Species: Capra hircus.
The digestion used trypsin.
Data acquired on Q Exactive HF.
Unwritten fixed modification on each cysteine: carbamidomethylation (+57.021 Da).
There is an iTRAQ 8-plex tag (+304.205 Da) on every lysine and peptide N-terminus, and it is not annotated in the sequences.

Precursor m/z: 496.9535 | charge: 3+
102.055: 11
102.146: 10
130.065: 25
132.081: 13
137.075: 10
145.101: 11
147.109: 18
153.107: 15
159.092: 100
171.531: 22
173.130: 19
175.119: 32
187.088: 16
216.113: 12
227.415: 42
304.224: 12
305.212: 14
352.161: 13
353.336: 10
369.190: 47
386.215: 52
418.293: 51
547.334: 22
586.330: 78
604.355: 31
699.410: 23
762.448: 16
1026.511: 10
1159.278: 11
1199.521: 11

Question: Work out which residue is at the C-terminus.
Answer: That is arginine (R).

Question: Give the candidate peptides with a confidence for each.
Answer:
  IEGWLSIPNR (0.99)

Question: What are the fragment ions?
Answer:
E immonium	102.055
W immonium	159.092
y1	175.119
tag ion	305.212
y3-NH3	369.190
y3	386.215
b1	418.293
b2	547.334
y5	586.330
b3	604.355
y6	699.410